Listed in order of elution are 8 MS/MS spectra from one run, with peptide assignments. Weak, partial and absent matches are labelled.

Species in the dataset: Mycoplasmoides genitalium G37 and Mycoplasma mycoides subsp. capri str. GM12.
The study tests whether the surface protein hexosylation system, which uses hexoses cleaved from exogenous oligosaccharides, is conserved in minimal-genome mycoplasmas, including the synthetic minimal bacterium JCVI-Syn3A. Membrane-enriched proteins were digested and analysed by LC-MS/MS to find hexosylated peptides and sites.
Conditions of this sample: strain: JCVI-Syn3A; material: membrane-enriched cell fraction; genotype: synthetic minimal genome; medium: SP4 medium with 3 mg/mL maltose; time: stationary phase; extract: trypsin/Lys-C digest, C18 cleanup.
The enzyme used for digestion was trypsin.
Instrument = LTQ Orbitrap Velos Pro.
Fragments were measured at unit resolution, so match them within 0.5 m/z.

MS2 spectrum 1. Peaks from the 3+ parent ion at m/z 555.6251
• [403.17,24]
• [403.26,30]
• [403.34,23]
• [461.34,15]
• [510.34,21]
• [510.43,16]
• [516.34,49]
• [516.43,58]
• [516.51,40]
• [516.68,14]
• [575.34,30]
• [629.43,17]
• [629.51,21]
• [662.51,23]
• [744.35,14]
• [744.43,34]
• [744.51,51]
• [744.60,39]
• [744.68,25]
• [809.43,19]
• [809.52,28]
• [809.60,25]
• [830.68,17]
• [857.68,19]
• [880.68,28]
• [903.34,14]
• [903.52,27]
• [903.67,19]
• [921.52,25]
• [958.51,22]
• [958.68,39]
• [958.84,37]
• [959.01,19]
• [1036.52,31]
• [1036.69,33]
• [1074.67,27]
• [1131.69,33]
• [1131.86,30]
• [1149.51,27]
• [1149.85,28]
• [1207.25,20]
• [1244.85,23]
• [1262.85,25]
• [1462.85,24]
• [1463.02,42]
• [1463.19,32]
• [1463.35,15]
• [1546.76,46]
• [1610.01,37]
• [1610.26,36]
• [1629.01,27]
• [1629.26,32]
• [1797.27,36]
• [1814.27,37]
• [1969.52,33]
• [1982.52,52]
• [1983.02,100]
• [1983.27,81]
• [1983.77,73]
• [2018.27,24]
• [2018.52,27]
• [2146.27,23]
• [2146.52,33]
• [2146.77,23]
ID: (cam)-ETHPNATIDLIDLR
Match confidence: 0.20
Runners-up: ETH(cam)PNATIDLIDLR, 0.10; none of these, 0.70
The fragments leave the site open.
Identified fragments for the first candidate:
• [403.17,24] [none]
• [403.26,30] [y3]
• [403.34,23] [none]
• [461.34,15] [b8(2+)]
• [510.34,21] [none]
• [510.43,16] [none]
• [516.34,49] [none]
• [516.43,58] [y4]
• [516.51,40] [none]
• [516.68,14] [none]
• [575.34,30] [b10(2+)]
• [629.43,17] [none]
• [629.51,21] [y5]
• [662.51,23] [none]
• [744.35,14] [none]
• [744.43,34] [none]
• [744.51,51] [y6]
• [744.60,39] [none]
• [744.68,25] [none]
• [809.43,19] [none]
• [809.52,28] [none]
• [809.60,25] [none]
• [830.68,17] [none]
• [857.68,19] [y7]
• [880.68,28] [none]
• [903.34,14] [none]
• [903.52,27] [b8-H2O]
• [903.67,19] [none]
• [921.52,25] [b8]
• [958.51,22] [none]
• [958.68,39] [y8]
• [958.84,37] [none]
• [959.01,19] [none]
• [1036.52,31] [none]
• [1036.69,33] [b9]
• [1074.67,27] [none]
• [1131.69,33] [none]
• [1131.86,30] [none]
• [1149.51,27] [none]
• [1149.85,28] [b10]
• [1207.25,20] [none]
• [1244.85,23] [none]
• [1262.85,25] [b11]
• [1462.85,24] [none]
• [1463.02,42] [none]
• [1463.19,32] [none]
• [1463.35,15] [none]
• [1546.76,46] [none]
• [1610.01,37] [none]
• [1610.26,36] [none]
• [1629.01,27] [none]
• [1629.26,32] [none]
• [1797.27,36] [none]
• [1814.27,37] [none]
• [1969.52,33] [none]
• [1982.52,52] [none]
• [1983.02,100] [none]
• [1983.27,81] [none]
• [1983.77,73] [none]
• [2018.27,24] [none]
• [2018.52,27] [none]
• [2146.27,23] [none]
• [2146.52,33] [none]
• [2146.77,23] [none]

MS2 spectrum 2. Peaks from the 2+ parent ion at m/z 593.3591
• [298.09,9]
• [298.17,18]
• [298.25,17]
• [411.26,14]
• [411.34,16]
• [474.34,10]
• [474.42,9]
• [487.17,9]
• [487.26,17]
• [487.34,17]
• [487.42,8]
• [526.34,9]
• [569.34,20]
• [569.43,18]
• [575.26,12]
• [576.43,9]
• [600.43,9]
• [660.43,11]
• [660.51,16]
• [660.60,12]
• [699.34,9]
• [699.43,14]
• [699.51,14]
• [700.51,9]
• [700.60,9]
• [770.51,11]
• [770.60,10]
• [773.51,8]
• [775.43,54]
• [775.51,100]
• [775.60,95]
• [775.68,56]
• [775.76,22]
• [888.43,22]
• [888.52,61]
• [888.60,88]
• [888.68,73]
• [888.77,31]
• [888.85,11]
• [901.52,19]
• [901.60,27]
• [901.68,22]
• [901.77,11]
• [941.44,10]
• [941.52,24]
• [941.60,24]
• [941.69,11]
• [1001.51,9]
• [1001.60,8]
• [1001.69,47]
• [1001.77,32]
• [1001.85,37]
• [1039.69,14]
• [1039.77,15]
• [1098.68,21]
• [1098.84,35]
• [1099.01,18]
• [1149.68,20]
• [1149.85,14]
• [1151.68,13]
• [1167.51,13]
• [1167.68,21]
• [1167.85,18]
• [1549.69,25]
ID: SPIIDSVTLIK
Match confidence: 0.90
Modifications: none | Calculated monoisotopic mass: 1184.7016 Da | Matched intensity: 24% | Termini: one end was not made by the enzyme
Identified fragments:
• [298.09,9] [none]
• [298.17,18] [b3]
• [298.25,17] [none]
• [411.26,14] [none]
• [411.34,16] [b4]
• [474.34,10] [y4]
• [474.42,9] [none]
• [487.17,9] [none]
• [487.26,17] [none]
• [487.34,17] [none]
• [487.42,8] [none]
• [526.34,9] [b5]
• [569.34,20] [none]
• [569.43,18] [none]
• [575.26,12] [none]
• [576.43,9] [none]
• [600.43,9] [none]
• [660.43,11] [none]
• [660.51,16] [y6]
• [660.60,12] [none]
• [699.34,9] [none]
• [699.43,14] [none]
• [699.51,14] [none]
• [700.51,9] [none]
• [700.60,9] [none]
• [770.51,11] [none]
• [770.60,10] [none]
• [773.51,8] [none]
• [775.43,54] [none]
• [775.51,100] [y7]
• [775.60,95] [none]
• [775.68,56] [none]
• [775.76,22] [none]
• [888.43,22] [none]
• [888.52,61] [none]
• [888.60,88] [y8]
• [888.68,73] [none]
• [888.77,31] [none]
• [888.85,11] [none]
• [901.52,19] [none]
• [901.60,27] [none]
• [901.68,22] [none]
• [901.77,11] [none]
• [941.44,10] [none]
• [941.52,24] [none]
• [941.60,24] [none]
• [941.69,11] [none]
• [1001.51,9] [none]
• [1001.60,8] [none]
• [1001.69,47] [y9]
• [1001.77,32] [none]
• [1001.85,37] [none]
• [1039.69,14] [none]
• [1039.77,15] [b10]
• [1098.68,21] [none]
• [1098.84,35] [y10]
• [1099.01,18] [none]
• [1149.68,20] [none]
• [1149.85,14] [none]
• [1151.68,13] [none]
• [1167.51,13] [none]
• [1167.68,21] [none]
• [1167.85,18] [none]
• [1549.69,25] [none]

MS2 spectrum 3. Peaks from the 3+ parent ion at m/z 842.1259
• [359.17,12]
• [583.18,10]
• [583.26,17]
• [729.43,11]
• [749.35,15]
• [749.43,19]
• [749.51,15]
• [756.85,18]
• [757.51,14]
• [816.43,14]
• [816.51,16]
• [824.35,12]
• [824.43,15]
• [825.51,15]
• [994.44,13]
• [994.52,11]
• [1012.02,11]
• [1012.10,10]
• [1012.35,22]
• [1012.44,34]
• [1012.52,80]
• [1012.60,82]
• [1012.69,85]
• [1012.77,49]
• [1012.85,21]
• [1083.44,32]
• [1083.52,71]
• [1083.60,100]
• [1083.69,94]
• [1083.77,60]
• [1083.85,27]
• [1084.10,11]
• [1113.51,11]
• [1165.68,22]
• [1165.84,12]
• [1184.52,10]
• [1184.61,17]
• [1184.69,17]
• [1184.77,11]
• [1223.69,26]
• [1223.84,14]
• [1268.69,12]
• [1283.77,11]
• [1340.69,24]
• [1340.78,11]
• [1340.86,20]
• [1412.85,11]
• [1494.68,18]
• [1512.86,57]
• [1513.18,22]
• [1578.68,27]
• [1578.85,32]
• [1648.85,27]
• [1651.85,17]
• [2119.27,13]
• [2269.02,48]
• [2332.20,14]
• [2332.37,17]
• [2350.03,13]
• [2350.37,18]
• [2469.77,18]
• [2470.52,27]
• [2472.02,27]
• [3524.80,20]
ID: KVEVVEENASVVGATPVSNDLIVR
Match confidence: 0.90
Modifications: none | Calculated monoisotopic mass: 2523.3544 Da | Matched intensity: 20% | Termini: one end was not made by the enzyme
Identified fragments:
• [359.17,12] [none]
• [583.18,10] [none]
• [583.26,17] [none]
• [729.43,11] [y6]
• [749.35,15] [none]
• [749.43,19] [none]
• [749.51,15] [none]
• [756.85,18] [b15(2+)]
• [757.51,14] [none]
• [816.43,14] [none]
• [816.51,16] [y7]
• [824.35,12] [none]
• [824.43,15] [none]
• [825.51,15] [none]
• [994.44,13] [none]
• [994.52,11] [y9-H2O]
• [1012.02,11] [none]
• [1012.10,10] [none]
• [1012.35,22] [none]
• [1012.44,34] [none]
• [1012.52,80] [none]
• [1012.60,82] [none]
• [1012.69,85] [y9]
• [1012.77,49] [none]
• [1012.85,21] [none]
• [1083.44,32] [none]
• [1083.52,71] [none]
• [1083.60,100] [none]
• [1083.69,94] [none]
• [1083.77,60] [none]
• [1083.85,27] [none]
• [1084.10,11] [none]
• [1113.51,11] [y10]
• [1165.68,22] [none]
• [1165.84,12] [none]
• [1184.52,10] [b11 or y11]
• [1184.61,17] [none]
• [1184.69,17] [none]
• [1184.77,11] [none]
• [1223.69,26] [y12-H2O]
• [1223.84,14] [none]
• [1268.69,12] [none]
• [1283.77,11] [b12]
• [1340.69,24] [b13 or y13]
• [1340.78,11] [none]
• [1340.86,20] [none]
• [1412.85,11] [none]
• [1494.68,18] [b15-H2O]
• [1512.86,57] [b15]
• [1513.18,22] [none]
• [1578.68,27] [none]
• [1578.85,32] [none]
• [1648.85,27] [none]
• [1651.85,17] [none]
• [2119.27,13] [none]
• [2269.02,48] [none]
• [2332.20,14] [none]
• [2332.37,17] [b23-H2O]
• [2350.03,13] [none]
• [2350.37,18] [b23]
• [2469.77,18] [none]
• [2470.52,27] [none]
• [2472.02,27] [none]
• [3524.80,20] [none]

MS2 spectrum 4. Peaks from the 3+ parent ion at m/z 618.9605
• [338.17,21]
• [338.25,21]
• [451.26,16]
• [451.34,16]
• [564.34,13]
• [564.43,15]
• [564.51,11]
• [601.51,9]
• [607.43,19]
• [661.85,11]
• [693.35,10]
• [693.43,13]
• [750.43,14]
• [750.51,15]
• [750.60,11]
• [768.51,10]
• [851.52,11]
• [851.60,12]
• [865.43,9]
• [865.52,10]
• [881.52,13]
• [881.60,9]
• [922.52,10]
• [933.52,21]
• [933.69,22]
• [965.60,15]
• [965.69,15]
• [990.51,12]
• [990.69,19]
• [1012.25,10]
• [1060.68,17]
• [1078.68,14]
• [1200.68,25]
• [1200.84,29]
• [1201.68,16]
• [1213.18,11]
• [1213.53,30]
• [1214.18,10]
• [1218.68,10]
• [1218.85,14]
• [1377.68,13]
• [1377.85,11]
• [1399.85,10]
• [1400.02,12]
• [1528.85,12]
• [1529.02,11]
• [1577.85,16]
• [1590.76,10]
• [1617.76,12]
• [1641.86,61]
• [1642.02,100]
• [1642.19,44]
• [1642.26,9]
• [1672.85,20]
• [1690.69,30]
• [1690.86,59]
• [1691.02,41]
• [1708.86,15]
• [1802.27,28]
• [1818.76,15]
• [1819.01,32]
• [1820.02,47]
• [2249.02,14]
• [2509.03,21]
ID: THSYGFGDGPNDFSLLK
Match confidence: 0.75
Runners-up: none of these, 0.25
Identified fragments:
• [338.17,21] [none]
• [338.25,21] [none]
• [451.26,16] [none]
• [451.34,16] [none]
• [564.34,13] [none]
• [564.43,15] [none]
• [564.51,11] [none]
• [601.51,9] [none]
• [607.43,19] [y5]
• [661.85,11] [none]
• [693.35,10] [none]
• [693.43,13] [b6]
• [750.43,14] [none]
• [750.51,15] [b7]
• [750.60,11] [none]
• [768.51,10] [none]
• [851.52,11] [none]
• [851.60,12] [none]
• [865.43,9] [none]
• [865.52,10] [b8]
• [881.52,13] [none]
• [881.60,9] [none]
• [922.52,10] [b9]
• [933.52,21] [none]
• [933.69,22] [y8]
• [965.60,15] [none]
• [965.69,15] [none]
• [990.51,12] [none]
• [990.69,19] [y9]
• [1012.25,10] [none]
• [1060.68,17] [none]
• [1078.68,14] [none]
• [1200.68,25] [none]
• [1200.84,29] [none]
• [1201.68,16] [none]
• [1213.18,11] [none]
• [1213.53,30] [none]
• [1214.18,10] [none]
• [1218.68,10] [none]
• [1218.85,14] [none]
• [1377.68,13] [b13-H2O]
• [1377.85,11] [none]
• [1399.85,10] [none]
• [1400.02,12] [none]
• [1528.85,12] [none]
• [1529.02,11] [none]
• [1577.85,16] [none]
• [1590.76,10] [none]
• [1617.76,12] [none]
• [1641.86,61] [none]
• [1642.02,100] [none]
• [1642.19,44] [none]
• [1642.26,9] [none]
• [1672.85,20] [none]
• [1690.69,30] [none]
• [1690.86,59] [b16-H2O]
• [1691.02,41] [none]
• [1708.86,15] [b16]
• [1802.27,28] [none]
• [1818.76,15] [none]
• [1819.01,32] [none]
• [1820.02,47] [none]
• [2249.02,14] [none]
• [2509.03,21] [none]

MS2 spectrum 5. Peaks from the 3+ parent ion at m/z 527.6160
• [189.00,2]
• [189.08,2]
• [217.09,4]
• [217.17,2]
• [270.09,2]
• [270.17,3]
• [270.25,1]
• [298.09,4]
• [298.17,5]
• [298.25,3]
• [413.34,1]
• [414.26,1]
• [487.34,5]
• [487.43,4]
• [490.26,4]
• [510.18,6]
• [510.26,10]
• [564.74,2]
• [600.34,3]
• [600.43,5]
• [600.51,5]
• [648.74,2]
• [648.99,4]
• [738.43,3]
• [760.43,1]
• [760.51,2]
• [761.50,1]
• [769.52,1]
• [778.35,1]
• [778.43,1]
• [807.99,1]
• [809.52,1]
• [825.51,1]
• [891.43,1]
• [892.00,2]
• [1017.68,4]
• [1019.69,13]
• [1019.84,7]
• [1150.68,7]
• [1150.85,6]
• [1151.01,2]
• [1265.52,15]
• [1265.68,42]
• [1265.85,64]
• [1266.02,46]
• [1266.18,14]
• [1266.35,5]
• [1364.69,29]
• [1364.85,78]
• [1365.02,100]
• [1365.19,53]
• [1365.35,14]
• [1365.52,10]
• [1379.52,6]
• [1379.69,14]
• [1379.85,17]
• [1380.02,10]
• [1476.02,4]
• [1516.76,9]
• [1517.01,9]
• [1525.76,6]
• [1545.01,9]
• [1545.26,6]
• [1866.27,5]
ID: DTVDMAYK(cam)IINLK
Match confidence: 0.40
Runners-up: none of these, 0.60
Identified fragments:
• [189.00,2] [none]
• [189.08,2] [a2]
• [217.09,4] [b2]
• [217.17,2] [none]
• [270.09,2] [none]
• [270.17,3] [none]
• [270.25,1] [none]
• [298.09,4] [none]
• [298.17,5] [b3-H2O]
• [298.25,3] [none]
• [413.34,1] [none]
• [414.26,1] [none]
• [487.34,5] [y4]
• [487.43,4] [none]
• [490.26,4] [none]
• [510.18,6] [none]
• [510.26,10] [y8(2+)]
• [564.74,2] [none]
• [600.34,3] [none]
• [600.43,5] [y5]
• [600.51,5] [none]
• [648.74,2] [none]
• [648.99,4] [none]
• [738.43,3] [none]
• [760.43,1] [none]
• [760.51,2] [none]
• [761.50,1] [none]
• [769.52,1] [none]
• [778.35,1] [none]
• [778.43,1] [none]
• [807.99,1] [none]
• [809.52,1] [none]
• [825.51,1] [none]
• [891.43,1] [none]
• [892.00,2] [none]
• [1017.68,4] [none]
• [1019.69,13] [y8]
• [1019.84,7] [none]
• [1150.68,7] [y9]
• [1150.85,6] [none]
• [1151.01,2] [none]
• [1265.52,15] [none]
• [1265.68,42] [none]
• [1265.85,64] [y10]
• [1266.02,46] [none]
• [1266.18,14] [none]
• [1266.35,5] [none]
• [1364.69,29] [none]
• [1364.85,78] [none]
• [1365.02,100] [y11]
• [1365.19,53] [none]
• [1365.35,14] [none]
• [1365.52,10] [none]
• [1379.52,6] [none]
• [1379.69,14] [none]
• [1379.85,17] [none]
• [1380.02,10] [none]
• [1476.02,4] [none]
• [1516.76,9] [none]
• [1517.01,9] [none]
• [1525.76,6] [none]
• [1545.01,9] [none]
• [1545.26,6] [none]
• [1866.27,5] [none]

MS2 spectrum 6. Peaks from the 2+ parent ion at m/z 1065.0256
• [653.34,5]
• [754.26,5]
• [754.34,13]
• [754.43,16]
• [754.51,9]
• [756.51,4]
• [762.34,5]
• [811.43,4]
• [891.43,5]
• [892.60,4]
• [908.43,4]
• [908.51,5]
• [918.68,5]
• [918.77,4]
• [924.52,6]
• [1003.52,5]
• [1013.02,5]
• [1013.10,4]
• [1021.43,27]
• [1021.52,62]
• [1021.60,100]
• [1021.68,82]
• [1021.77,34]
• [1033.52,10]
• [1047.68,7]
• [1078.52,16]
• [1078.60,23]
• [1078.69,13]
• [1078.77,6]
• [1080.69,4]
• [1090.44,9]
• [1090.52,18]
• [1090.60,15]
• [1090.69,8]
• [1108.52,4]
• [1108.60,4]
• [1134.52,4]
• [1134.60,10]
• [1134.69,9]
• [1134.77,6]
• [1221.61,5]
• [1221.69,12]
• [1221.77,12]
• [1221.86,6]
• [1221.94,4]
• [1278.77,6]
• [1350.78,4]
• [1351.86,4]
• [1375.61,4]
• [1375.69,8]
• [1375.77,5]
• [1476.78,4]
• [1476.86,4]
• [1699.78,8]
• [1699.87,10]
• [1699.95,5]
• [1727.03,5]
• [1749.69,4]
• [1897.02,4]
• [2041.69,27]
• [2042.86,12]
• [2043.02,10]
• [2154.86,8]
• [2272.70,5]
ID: (cam)-GTTISDFESLPGITGGYQTK
Match confidence: 0.40
Runners-up: none of these, 0.60
Identified fragments:
• [653.34,5] [y6]
• [754.26,5] [none]
• [754.34,13] [none]
• [754.43,16] [y7]
• [754.51,9] [none]
• [756.51,4] [none]
• [762.34,5] [b7-NH3]
• [811.43,4] [none]
• [891.43,5] [b8-NH3]
• [892.60,4] [b8-NH3 isotope]
• [908.43,4] [none]
• [908.51,5] [b8]
• [918.68,5] [none]
• [918.77,4] [none]
• [924.52,6] [y9]
• [1003.52,5] [y10-H2O]
• [1013.02,5] [none]
• [1013.10,4] [none]
• [1021.43,27] [none]
• [1021.52,62] [none]
• [1021.60,100] [y10]
• [1021.68,82] [none]
• [1021.77,34] [none]
• [1033.52,10] [none]
• [1047.68,7] [none]
• [1078.52,16] [none]
• [1078.60,23] [none]
• [1078.69,13] [none]
• [1078.77,6] [none]
• [1080.69,4] [a10]
• [1090.44,9] [none]
• [1090.52,18] [b10-H2O]
• [1090.60,15] [none]
• [1090.69,8] [none]
• [1108.52,4] [none]
• [1108.60,4] [b10]
• [1134.52,4] [none]
• [1134.60,10] [y11]
• [1134.69,9] [none]
• [1134.77,6] [none]
• [1221.61,5] [none]
• [1221.69,12] [none]
• [1221.77,12] [y12]
• [1221.86,6] [none]
• [1221.94,4] [none]
• [1278.77,6] [none]
• [1350.78,4] [y13]
• [1351.86,4] [none]
• [1375.61,4] [none]
• [1375.69,8] [b13]
• [1375.77,5] [none]
• [1476.78,4] [none]
• [1476.86,4] [b14]
• [1699.78,8] [none]
• [1699.87,10] [y16]
• [1699.95,5] [none]
• [1727.03,5] [none]
• [1749.69,4] [none]
• [1897.02,4] [y18-NH3]
• [2041.69,27] [none]
• [2042.86,12] [none]
• [2043.02,10] [none]
• [2154.86,8] [none]
• [2272.70,5] [none]

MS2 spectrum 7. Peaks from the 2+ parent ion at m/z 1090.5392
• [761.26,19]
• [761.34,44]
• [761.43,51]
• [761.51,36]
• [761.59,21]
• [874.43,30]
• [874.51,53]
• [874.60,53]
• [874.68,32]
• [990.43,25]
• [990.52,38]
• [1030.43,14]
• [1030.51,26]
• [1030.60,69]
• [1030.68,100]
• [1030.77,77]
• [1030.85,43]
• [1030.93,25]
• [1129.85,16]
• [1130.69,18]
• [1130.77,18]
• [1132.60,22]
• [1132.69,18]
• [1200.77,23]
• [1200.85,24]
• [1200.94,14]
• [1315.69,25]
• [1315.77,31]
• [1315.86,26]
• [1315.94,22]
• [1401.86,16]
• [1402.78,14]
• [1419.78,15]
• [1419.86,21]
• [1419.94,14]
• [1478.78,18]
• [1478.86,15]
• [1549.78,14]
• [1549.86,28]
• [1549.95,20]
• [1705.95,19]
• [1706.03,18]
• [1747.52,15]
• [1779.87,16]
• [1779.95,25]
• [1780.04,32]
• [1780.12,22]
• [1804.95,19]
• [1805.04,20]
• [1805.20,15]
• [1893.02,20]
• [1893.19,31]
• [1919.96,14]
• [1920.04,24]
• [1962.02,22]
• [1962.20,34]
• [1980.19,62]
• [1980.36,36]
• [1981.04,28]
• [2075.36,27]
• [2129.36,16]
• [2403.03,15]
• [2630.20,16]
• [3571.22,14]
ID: TVSLN(deam)DAYDAVGVISQAVN(deam)NK
Match confidence: 0.75
Runners-up: TVSLN(deam)DAYDAVGVISQAVNN(deam)K, 0.20
The fragments leave the site open.
Identified fragments for the first candidate:
• [761.26,19] [none]
• [761.34,44] [none]
• [761.43,51] [y7]
• [761.51,36] [none]
• [761.59,21] [none]
• [874.43,30] [none]
• [874.51,53] [y8]
• [874.60,53] [none]
• [874.68,32] [none]
• [990.43,25] [none]
• [990.52,38] [y19(2+)]
• [1030.43,14] [none]
• [1030.51,26] [none]
• [1030.60,69] [none]
• [1030.68,100] [y10]
• [1030.77,77] [none]
• [1030.85,43] [none]
• [1030.93,25] [none]
• [1129.85,16] [y11]
• [1130.69,18] [none]
• [1130.77,18] [none]
• [1132.60,22] [b11-H2O]
• [1132.69,18] [none]
• [1200.77,23] [none]
• [1200.85,24] [y12]
• [1200.94,14] [none]
• [1315.69,25] [none]
• [1315.77,31] [y13]
• [1315.86,26] [none]
• [1315.94,22] [none]
• [1401.86,16] [b14-H2O]
• [1402.78,14] [none]
• [1419.78,15] [none]
• [1419.86,21] [b14]
• [1419.94,14] [none]
• [1478.78,18] [y14]
• [1478.86,15] [none]
• [1549.78,14] [none]
• [1549.86,28] [y15]
• [1549.95,20] [none]
• [1705.95,19] [b17]
• [1706.03,18] [none]
• [1747.52,15] [none]
• [1779.87,16] [none]
• [1779.95,25] [none]
• [1780.04,32] [y17]
• [1780.12,22] [none]
• [1804.95,19] [none]
• [1805.04,20] [b18]
• [1805.20,15] [none]
• [1893.02,20] [none]
• [1893.19,31] [y18]
• [1919.96,14] [none]
• [1920.04,24] [b19]
• [1962.02,22] [y19-H2O]
• [1962.20,34] [none]
• [1980.19,62] [y19]
• [1980.36,36] [none]
• [1981.04,28] [none]
• [2075.36,27] [none]
• [2129.36,16] [none]
• [2403.03,15] [none]
• [2630.20,16] [none]
• [3571.22,14] [none]

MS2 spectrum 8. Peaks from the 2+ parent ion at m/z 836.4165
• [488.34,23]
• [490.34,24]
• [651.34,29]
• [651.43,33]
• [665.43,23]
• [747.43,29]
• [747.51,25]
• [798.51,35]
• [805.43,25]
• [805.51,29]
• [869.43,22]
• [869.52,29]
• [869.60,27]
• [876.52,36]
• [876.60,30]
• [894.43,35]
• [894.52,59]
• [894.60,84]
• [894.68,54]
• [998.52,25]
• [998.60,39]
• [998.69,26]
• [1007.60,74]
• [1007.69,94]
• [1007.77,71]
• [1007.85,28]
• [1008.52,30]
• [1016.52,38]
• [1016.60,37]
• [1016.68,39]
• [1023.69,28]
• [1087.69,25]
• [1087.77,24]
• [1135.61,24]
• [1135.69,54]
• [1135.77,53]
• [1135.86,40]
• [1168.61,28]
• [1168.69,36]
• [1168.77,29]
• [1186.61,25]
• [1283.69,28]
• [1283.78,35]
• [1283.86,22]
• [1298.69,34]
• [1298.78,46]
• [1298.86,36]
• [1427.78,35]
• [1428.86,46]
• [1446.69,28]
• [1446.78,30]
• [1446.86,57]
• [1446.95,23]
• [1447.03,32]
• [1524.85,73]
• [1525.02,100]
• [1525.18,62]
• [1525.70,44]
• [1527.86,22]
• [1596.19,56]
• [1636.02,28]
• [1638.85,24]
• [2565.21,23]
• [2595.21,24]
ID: FPEYQLFQETIEK
Match confidence: 0.90
Modifications: none | Calculated monoisotopic mass: 1670.8192 Da | Matched intensity: 23% | Termini: one end was not made by the enzyme
Identified fragments:
• [488.34,23] [none]
• [490.34,24] [y4]
• [651.34,29] [none]
• [651.43,33] [none]
• [665.43,23] [b5]
• [747.43,29] [y6]
• [747.51,25] [none]
• [798.51,35] [none]
• [805.43,25] [none]
• [805.51,29] [none]
• [869.43,22] [none]
• [869.52,29] [none]
• [869.60,27] [none]
• [876.52,36] [none]
• [876.60,30] [y7-H2O]
• [894.43,35] [none]
• [894.52,59] [none]
• [894.60,84] [y7]
• [894.68,54] [none]
• [998.52,25] [none]
• [998.60,39] [none]
• [998.69,26] [none]
• [1007.60,74] [none]
• [1007.69,94] [y8]
• [1007.77,71] [none]
• [1007.85,28] [none]
• [1008.52,30] [none]
• [1016.52,38] [none]
• [1016.60,37] [none]
• [1016.68,39] [none]
• [1023.69,28] [none]
• [1087.69,25] [none]
• [1087.77,24] [none]
• [1135.61,24] [none]
• [1135.69,54] [y9]
• [1135.77,53] [none]
• [1135.86,40] [none]
• [1168.61,28] [none]
• [1168.69,36] [none]
• [1168.77,29] [none]
• [1186.61,25] [none]
• [1283.69,28] [none]
• [1283.78,35] [b10]
• [1283.86,22] [none]
• [1298.69,34] [none]
• [1298.78,46] [y10]
• [1298.86,36] [none]
• [1427.78,35] [y11]
• [1428.86,46] [none]
• [1446.69,28] [none]
• [1446.78,30] [none]
• [1446.86,57] [none]
• [1446.95,23] [none]
• [1447.03,32] [none]
• [1524.85,73] [none]
• [1525.02,100] [y12]
• [1525.18,62] [none]
• [1525.70,44] [none]
• [1527.86,22] [none]
• [1596.19,56] [none]
• [1636.02,28] [none]
• [1638.85,24] [none]
• [2565.21,23] [none]
• [2595.21,24] [none]